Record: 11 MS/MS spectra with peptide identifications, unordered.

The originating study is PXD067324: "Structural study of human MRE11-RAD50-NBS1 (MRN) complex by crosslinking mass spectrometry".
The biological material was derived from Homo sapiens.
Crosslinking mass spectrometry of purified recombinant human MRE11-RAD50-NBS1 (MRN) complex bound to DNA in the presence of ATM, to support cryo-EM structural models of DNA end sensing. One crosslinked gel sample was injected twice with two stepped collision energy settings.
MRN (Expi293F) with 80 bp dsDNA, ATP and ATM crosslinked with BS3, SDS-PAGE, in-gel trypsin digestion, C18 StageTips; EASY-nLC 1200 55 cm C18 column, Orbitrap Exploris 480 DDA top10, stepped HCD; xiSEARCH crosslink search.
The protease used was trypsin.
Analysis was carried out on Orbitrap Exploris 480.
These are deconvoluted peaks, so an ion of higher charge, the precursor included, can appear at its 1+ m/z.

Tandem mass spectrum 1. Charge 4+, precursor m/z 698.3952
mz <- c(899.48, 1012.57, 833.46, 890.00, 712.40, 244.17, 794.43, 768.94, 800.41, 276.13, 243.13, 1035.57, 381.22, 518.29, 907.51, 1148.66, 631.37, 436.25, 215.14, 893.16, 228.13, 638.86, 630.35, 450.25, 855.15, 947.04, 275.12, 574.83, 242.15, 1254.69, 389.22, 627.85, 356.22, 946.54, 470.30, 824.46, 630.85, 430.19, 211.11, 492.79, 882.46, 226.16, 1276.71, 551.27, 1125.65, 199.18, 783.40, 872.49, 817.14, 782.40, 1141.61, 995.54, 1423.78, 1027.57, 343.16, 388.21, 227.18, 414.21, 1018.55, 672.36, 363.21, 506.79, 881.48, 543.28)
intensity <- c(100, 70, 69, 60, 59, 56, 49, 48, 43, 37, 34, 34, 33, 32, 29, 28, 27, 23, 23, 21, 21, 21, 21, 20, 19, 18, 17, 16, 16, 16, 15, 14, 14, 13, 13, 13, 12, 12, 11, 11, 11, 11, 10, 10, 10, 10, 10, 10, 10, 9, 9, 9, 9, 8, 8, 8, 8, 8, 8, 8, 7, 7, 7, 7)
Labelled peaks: y2 at 244.17, y3 at 381.22, y4 at 518.29, y5 at 631.37, y6 at 794.43, y7 at 907.51, y8 at 1035.57, y9 at 1148.66, y9²⁺ at 574.83, y10 at 1276.71, y10²⁺ at 638.86, y11 at 1423.78, y11²⁺ at 712.40, y12²⁺ at 768.94, y13²⁺ at 833.46, y14²⁺ at 890.00, y15²⁺ at 946.54, y21³⁺ at 855.15, y22³⁺ at 893.16, b2 at 228.13, b3 at 343.16, b4 at 430.19, b5 at 543.28, b7 at 800.41, b8 at 899.48, b8²⁺ at 450.25, b9 at 1012.57, b9²⁺ at 506.79, b10 at 1125.65, b11 at 1254.69, b11²⁺ at 627.85, y2-H2O at 226.16, y3-H2O at 363.21, y8-NH3 at 1018.55, y10-NH3²⁺ at 630.35, y13-H2O²⁺ at 824.46, b2-NH3 at 211.11, b7-H2O at 782.40, b7-NH3 at 783.40, b8-H2O at 881.48, b8-NH3 at 882.46, b9-NH3 at 995.54, internal II-CO at 199.18, internal IE-CO at 215.14, internal II at 227.18, internal QL at 242.15, internal IE at 243.13, internal HH at 275.12, internal FQ at 276.13, internal IIE at 356.22, internal IHH at 388.21, internal LFQ at 389.22, internal YIH at 414.21, internal LKEV at 470.30, internal YIHH at 551.27, y15²⁺ isotope at 947.04
Best candidate: LNDSLKEVIIELFQLQIYIHHPK (prob. 99%)
Mods: none
Molecular formula: C131H208N32O35

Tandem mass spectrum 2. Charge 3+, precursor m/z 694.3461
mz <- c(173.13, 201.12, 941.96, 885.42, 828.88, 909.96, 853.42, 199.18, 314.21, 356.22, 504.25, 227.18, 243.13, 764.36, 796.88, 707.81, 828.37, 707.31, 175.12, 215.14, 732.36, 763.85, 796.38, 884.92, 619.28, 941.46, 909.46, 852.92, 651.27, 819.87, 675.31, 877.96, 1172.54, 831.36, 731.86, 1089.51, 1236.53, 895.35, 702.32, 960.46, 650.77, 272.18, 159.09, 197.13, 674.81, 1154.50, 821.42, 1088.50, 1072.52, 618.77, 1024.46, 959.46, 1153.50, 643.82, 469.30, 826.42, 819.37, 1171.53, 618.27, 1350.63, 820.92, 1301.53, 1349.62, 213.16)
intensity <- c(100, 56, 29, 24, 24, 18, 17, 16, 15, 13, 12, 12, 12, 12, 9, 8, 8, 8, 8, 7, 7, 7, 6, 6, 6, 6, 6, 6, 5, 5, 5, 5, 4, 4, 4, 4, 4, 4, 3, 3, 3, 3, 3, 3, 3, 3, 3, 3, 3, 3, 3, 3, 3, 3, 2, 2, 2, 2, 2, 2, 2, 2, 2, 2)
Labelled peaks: y1 at 175.12, y4 at 504.25, y5 at 619.28, y7 at 895.35, b2 at 201.12, b3 at 314.21, y6-CH4SO at 702.32, y7-CH4SO at 831.36, y8-CH4SO at 959.46, y9-CH4SO at 1088.50, y13-NH3²⁺ at 819.37, a2 at 173.13, internal ILE at 356.22, internal ILEI at 469.30
Best candidate: TVILEILM(+15.99)EKEM(+15.99)DNSQR (prob. 90%)
Mods: oxidation on M8 and oxidation on M12
Molecular formula: C86H149N23O32S2

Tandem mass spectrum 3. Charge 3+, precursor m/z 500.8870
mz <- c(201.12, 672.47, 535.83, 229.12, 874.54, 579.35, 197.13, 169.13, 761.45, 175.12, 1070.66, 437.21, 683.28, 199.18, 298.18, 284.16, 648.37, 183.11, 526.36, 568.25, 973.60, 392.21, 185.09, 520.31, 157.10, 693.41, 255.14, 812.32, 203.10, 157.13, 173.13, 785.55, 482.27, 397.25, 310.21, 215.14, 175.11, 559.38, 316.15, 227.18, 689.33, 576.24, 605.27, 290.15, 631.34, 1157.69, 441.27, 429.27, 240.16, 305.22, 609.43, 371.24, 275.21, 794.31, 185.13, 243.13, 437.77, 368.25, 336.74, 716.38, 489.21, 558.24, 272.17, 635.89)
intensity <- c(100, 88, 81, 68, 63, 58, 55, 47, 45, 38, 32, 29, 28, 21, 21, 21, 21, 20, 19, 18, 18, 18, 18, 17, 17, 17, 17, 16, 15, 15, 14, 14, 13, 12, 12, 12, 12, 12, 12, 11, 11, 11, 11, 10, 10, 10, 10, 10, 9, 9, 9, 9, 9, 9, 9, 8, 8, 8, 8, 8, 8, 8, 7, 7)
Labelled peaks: y1 at 175.12, y2 at 290.15, y3 at 437.21, y4 at 568.25, y5 at 683.28, y6 at 812.32, b4 at 489.21, b5 at 576.24, b6 at 689.33, y6-H2O at 794.31, b5-H2O at 558.24
Best candidate: KMNDSLEDMFDR (prob. 90%)
Mods: none
Molecular formula: C61H97N17O23S2

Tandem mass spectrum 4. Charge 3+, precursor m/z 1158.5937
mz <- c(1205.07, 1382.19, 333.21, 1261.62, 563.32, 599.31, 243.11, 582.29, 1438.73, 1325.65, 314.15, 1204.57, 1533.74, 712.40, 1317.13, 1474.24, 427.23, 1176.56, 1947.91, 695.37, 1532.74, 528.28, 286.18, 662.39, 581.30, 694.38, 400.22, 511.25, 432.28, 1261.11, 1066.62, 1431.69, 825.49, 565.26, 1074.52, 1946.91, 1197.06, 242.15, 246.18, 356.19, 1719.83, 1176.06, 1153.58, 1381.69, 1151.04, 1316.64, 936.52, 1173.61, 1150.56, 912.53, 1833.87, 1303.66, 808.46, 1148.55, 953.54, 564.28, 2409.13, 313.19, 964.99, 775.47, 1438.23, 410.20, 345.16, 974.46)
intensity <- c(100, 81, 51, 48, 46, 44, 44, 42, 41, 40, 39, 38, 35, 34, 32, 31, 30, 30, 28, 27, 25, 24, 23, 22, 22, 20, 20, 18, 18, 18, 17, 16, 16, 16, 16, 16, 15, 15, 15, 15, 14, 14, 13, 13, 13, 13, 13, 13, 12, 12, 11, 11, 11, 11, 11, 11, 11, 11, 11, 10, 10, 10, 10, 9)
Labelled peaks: y2 at 246.18, y3 at 333.21, y4 at 432.28, y5 at 563.32, y6 at 662.39, y7 at 775.47, y8 at 912.53, y10 at 1173.61, y12 at 1431.69, y13 at 1532.74, y16 at 1946.91, y20²⁺ at 1176.06, y21²⁺ at 1204.57, y22²⁺ at 1261.11, y24²⁺ at 1381.69, y25²⁺ at 1438.23, b3 at 286.18, b4 at 400.22, b5 at 528.28, b6 at 599.31, b7 at 712.40, b8 at 825.49, b9 at 953.54, b10 at 1066.62, y23-NH3²⁺ at 1316.64, b5-NH3 at 511.25, b6-H2O at 581.30, b6-NH3 at 582.29, b7-H2O at 694.38, b7-NH3 at 695.37, b8-NH3 at 808.46, b9-NH3 at 936.52, internal LQ at 242.15, internal NQ at 243.11, internal QAI at 313.19, internal NQA at 314.15, internal LNQ at 356.19, internal ALNQ at 427.23, y20²⁺ isotope at 1176.56, y21²⁺ isotope at 1205.07, y22²⁺ isotope at 1261.62, y23-NH3²⁺ isotope at 1317.13, y13 isotope at 1533.74, y16 isotope at 1947.91
Best candidate: TALNQAILQLGGFTVNNWTEEC(+57.02)THLVMVSVK (prob. 99%)
Mods: carbamidomethylation on C22
Molecular formula: C153H245N41O47S2

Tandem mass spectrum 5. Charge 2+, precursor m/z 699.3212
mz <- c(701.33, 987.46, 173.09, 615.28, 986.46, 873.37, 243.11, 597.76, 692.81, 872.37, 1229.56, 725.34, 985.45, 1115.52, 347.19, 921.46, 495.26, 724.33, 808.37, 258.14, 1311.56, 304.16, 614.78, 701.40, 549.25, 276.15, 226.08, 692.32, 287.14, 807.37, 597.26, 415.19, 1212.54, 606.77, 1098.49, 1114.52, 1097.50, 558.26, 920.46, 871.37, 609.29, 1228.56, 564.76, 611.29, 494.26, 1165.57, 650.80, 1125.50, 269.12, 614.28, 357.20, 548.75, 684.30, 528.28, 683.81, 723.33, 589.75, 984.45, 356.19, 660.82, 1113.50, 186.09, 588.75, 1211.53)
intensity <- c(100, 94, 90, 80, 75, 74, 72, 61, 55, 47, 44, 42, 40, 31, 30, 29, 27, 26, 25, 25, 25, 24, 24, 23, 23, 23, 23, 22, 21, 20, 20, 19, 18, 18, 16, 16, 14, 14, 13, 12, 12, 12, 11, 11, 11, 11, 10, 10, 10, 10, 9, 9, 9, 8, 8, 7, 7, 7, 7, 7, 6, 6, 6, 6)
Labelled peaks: y2 at 276.15, y3 at 347.19, y4 at 494.26, y5 at 609.29, y6 at 723.33, b2 at 173.09, b3 at 287.14, b4 at 415.19, b5 at 528.28, y2-H2O at 258.14, b3-H2O at 269.12, b9-CH4SO at 987.46
Best candidate: TANQLM(+15.99)NDFAEK (prob. 99%)
Mods: oxidation on M6
Molecular formula: C58H92N16O22S

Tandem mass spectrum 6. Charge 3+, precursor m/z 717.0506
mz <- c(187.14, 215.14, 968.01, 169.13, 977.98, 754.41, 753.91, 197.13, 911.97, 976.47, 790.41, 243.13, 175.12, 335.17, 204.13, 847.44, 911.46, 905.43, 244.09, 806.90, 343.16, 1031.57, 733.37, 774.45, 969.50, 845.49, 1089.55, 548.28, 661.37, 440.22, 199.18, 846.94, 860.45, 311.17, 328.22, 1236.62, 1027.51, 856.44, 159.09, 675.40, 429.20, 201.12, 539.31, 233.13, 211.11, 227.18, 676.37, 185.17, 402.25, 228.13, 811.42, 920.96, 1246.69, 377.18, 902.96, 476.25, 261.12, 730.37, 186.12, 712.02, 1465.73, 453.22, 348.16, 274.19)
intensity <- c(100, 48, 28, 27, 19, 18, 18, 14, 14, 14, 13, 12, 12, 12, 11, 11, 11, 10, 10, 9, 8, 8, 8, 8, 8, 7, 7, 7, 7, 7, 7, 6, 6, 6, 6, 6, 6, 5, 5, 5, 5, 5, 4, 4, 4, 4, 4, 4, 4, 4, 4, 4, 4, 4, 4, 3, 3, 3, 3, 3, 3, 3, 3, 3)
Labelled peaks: y2 at 204.13, y3 at 335.17, y5 at 548.28, y6 at 661.37, y7 at 774.45, y8 at 845.49, y9 at 1031.57, y11 at 1246.69, y13²⁺ at 753.91, y14²⁺ at 811.42, y15²⁺ at 846.94, y16²⁺ at 911.46, y17²⁺ at 968.01, b2 at 215.14, b3 at 328.22, y2-H2O at 186.12, b2-H2O at 197.13, a2 at 187.14, internal LL-CO at 199.18, internal LL at 227.18, internal LN at 228.13, internal PY-CO at 233.13, internal LE at 243.13, internal PY at 261.12, internal PYS at 348.16, internal LEAD at 429.20, internal PYSK at 476.25, internal PYSKWA at 733.37, W immonium at 159.09, y13²⁺ isotope at 754.41, y15²⁺ isotope at 847.44, y16²⁺ isotope at 911.97
Best candidate: TLLEADPYSKWAILNVMGK (prob. 99%)
Mods: none
Molecular formula: C99H157N23O28S

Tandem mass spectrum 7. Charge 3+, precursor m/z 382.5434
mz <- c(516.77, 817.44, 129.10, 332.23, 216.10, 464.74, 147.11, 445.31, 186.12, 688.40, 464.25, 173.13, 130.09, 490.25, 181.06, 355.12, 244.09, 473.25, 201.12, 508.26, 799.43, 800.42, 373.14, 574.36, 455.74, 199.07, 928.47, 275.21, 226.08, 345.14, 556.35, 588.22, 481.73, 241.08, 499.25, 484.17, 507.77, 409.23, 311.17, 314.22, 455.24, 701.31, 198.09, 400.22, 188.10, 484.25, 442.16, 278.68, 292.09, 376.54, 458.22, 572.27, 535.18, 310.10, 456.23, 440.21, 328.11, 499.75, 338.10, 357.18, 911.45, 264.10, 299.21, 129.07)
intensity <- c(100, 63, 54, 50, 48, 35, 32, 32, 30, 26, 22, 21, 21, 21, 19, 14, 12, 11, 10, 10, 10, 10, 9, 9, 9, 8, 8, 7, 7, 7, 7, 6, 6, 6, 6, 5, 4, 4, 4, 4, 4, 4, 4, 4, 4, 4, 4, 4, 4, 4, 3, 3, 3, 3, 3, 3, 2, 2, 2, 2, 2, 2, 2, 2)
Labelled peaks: y1 at 147.11, y2 at 275.21, y3 at 332.23, y4 at 445.31, y5 at 574.36, y6 at 688.40, y7 at 817.44, y7²⁺ at 409.23, y8²⁺ at 473.25, y9²⁺ at 516.77, b2 at 201.12, b4 at 458.22, b5 at 572.27, b6 at 701.31, y1-H2O at 129.10, y1-NH3 at 130.09, y3-H2O at 314.22, y5-H2O at 556.35, y5-H2O²⁺ at 278.68, y7-H2O at 799.43, y7-NH3 at 800.42, y7-H2O²⁺ at 400.22, y8-NH3 at 928.47, y8-H2O²⁺ at 464.25, y8-NH3²⁺ at 464.74, y9-H2O²⁺ at 507.77, y9-NH3²⁺ at 508.26, b3-H2O at 311.17, b4-H2O at 440.21, a2 at 173.13, prec-H2O³⁺ at 376.54, internal GK at 186.12, internal SQ-CO at 188.10, internal SQ-H2O at 198.09, internal SQ at 216.10, internal EN-H2O at 226.08, internal EN at 244.09, internal IGK at 299.21, internal SQE at 345.14, internal ENE-H2O at 355.12, internal NEI at 357.18, internal ENE at 373.14
Best candidate: ISQENEIGKK (prob. 99%)
Mods: none
Molecular formula: C48H84N14O18

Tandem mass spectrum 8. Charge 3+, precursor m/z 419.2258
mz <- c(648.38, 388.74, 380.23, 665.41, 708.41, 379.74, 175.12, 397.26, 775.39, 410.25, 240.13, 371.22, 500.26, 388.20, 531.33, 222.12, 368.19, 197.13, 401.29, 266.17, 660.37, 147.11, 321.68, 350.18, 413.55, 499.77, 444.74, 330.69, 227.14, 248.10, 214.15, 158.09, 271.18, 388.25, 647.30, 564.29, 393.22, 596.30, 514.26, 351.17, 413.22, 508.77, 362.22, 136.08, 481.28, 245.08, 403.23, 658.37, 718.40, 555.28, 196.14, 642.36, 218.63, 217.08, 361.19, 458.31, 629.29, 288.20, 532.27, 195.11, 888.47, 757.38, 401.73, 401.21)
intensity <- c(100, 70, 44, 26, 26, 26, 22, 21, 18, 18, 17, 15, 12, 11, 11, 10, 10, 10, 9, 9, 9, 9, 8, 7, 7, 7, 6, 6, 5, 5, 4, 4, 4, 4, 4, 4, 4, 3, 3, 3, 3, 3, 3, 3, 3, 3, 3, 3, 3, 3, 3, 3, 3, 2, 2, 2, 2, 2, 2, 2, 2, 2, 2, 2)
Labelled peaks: y1 at 147.11, y4 at 531.33, y4²⁺ at 266.17, y5 at 660.37, y5²⁺ at 330.69, y6 at 775.39, y6²⁺ at 388.20, y7 at 888.47, y7²⁺ at 444.74, y8²⁺ at 508.77, b2 at 240.13, b3 at 368.19, b4 at 481.28, b5 at 596.30, b9²⁺ at 555.28, y3-NH3 at 401.21, y5-H2O at 642.36, y5-H2O²⁺ at 321.68, y6-H2O at 757.38, y8-H2O²⁺ at 499.77, y8-NH3²⁺ at 500.26, b2-H2O at 222.12, b3-H2O at 350.18, b3-NH3 at 351.17, prec-H2O³⁺ at 413.22, prec-NH3³⁺ at 413.55, internal DEIR at 514.26
Best candidate: (-17.03)-QKQIDEIRDK (prob. 99%)
Mods: cyclisation to pyroglutamate on the N-terminus
Molecular formula: C53H90N16O19

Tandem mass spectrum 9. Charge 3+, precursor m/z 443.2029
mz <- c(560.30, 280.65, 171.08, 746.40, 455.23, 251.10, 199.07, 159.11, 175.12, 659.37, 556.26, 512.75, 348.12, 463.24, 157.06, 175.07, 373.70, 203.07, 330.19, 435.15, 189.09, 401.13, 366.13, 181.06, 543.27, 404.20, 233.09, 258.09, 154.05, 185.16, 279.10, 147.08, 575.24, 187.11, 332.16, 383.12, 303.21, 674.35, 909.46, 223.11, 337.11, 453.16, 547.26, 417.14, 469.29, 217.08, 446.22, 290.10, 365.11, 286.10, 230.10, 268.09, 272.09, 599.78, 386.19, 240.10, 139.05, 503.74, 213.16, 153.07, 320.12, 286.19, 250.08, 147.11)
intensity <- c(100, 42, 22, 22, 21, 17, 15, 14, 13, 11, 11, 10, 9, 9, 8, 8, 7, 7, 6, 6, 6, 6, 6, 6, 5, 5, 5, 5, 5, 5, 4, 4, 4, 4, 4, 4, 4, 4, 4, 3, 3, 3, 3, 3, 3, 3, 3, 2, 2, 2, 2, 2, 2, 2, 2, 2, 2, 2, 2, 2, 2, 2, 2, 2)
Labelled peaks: y1 at 175.12, y2 at 303.21, y3 at 463.24, y4 at 560.30, y4²⁺ at 280.65, y5 at 659.37, y5²⁺ at 330.19, y6 at 746.40, y6²⁺ at 373.70, y7 at 909.46, y7²⁺ at 455.23, y8²⁺ at 512.75, y9²⁺ at 556.26, y10²⁺ at 599.78, b2 at 217.08, y2-NH3 at 286.19, y3-NH3 at 446.22, y4-NH3 at 543.27, y8-H2O²⁺ at 503.74, y9-H2O²⁺ at 547.26, b2-H2O at 199.07, b3-H2O at 286.10, b4-H2O at 401.13, a2 at 189.09, internal SS-CO at 147.08, internal SS-H2O at 157.06, internal SV-CO at 159.11, internal SS at 175.07, internal SV at 187.11, internal SD at 203.07, internal YS-CO at 223.11, internal PC(+57.02)-CO at 230.10, internal YS-H2O at 233.09, internal YS at 251.10, internal PC(+57.02) at 258.09, internal SSD-H2O at 272.09, internal DY at 279.10, internal SSD at 290.10, internal SDY-H2O at 348.12, internal SDY at 366.13, internal PC(+57.02)K at 386.19, internal SSDY at 453.16
Best candidate: ESSDYSVPC(+57.02)KR (prob. 99%)
Mods: carbamidomethylation on C9
Molecular formula: C54H86N16O21S

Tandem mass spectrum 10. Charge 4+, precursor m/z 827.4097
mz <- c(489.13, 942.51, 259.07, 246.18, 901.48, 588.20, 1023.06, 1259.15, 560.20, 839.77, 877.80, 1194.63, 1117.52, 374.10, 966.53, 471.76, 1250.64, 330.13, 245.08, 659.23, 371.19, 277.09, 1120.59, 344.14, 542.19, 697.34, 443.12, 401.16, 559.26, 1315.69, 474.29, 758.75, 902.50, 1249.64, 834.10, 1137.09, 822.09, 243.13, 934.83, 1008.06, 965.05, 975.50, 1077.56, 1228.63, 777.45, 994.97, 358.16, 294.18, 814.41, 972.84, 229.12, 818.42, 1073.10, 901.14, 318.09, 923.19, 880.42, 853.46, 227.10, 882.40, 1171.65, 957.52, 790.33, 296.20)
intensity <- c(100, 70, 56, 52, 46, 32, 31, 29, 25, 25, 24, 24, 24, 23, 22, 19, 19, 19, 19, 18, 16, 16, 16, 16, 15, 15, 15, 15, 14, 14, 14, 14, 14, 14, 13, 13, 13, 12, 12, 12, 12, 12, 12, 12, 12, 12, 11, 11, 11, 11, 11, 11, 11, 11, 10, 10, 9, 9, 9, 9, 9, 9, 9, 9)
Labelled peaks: y2 at 246.18, y4 at 474.29, y8 at 942.51, y8²⁺ at 471.76, y10 at 1171.65, y16²⁺ at 966.53, y17²⁺ at 1023.06, y20²⁺ at 1194.63, y21²⁺ at 1259.15, y21³⁺ at 839.77, y22²⁺ at 1315.69, y23³⁺ at 901.14, b2 at 277.09, b7 at 790.33, y16-H2O²⁺ at 957.52, y21-NH3²⁺ at 1250.64, b2-H2O at 259.07, b3-H2O at 374.10, b4-H2O at 489.13, b5-H2O at 588.20, b6-H2O at 659.23, internal PE at 227.10, internal EV at 229.12, internal IE at 243.13, internal ED at 245.08, internal DDV at 330.13, internal DEV at 344.14, internal IED at 358.16, internal LEQ at 371.19, internal DDVA at 401.16, internal PELEID at 697.34
Best candidate: EM(+15.99)DDVAIEDEVLEQLFKDTKPELEIDVK (prob. 90%)
Mods: oxidation on M2
Molecular formula: C144H232N32O54S

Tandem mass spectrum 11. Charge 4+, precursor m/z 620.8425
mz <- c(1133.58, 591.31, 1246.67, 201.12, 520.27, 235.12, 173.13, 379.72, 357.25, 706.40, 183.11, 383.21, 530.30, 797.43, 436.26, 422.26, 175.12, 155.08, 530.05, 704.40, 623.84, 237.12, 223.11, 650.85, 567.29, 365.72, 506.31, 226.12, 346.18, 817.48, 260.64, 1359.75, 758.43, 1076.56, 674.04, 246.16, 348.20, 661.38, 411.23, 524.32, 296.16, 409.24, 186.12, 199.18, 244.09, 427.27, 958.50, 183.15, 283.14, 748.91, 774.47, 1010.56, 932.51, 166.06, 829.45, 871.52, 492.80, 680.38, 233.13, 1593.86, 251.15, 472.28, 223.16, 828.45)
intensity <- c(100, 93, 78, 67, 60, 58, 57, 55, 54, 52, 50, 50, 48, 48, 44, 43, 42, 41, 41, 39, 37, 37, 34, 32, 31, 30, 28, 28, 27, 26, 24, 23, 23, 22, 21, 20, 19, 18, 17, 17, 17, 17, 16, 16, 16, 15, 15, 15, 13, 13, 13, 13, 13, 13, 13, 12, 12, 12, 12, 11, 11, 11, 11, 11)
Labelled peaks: y1 at 175.12, y2 at 246.16, y3 at 383.21, y4 at 520.27, y4²⁺ at 260.64, y5 at 591.31, y5²⁺ at 296.16, y6 at 704.40, y7 at 817.48, y7²⁺ at 409.24, y8 at 932.51, y10 at 1076.56, y11 at 1133.58, y11²⁺ at 567.29, y12 at 1246.67, y12²⁺ at 623.84, y13 at 1359.75, y13²⁺ at 680.38, y14²⁺ at 748.91, y15 at 1593.86, y15²⁺ at 797.43, y20²⁺ at 1010.56, y20³⁺ at 674.04, y21³⁺ at 706.40, y21⁴⁺ at 530.05, b2 at 201.12, b2-H2O at 183.11, b3-H2O at 346.18, a2 at 173.13, internal PG at 155.08, internal GK at 186.12, internal HI-CO at 223.16, internal PGA at 226.12, internal PH at 235.12, internal HI at 251.15, internal PGAG at 283.14, internal LPH at 348.20, internal PGAGK at 411.23, internal PGAGKL at 524.32, y21⁴⁺ isotope at 530.30
Best candidate: VTYPGAGKLPHIIGGSDLIAHHAR (prob. 99%)
Mods: none
Molecular formula: C112H178N34O30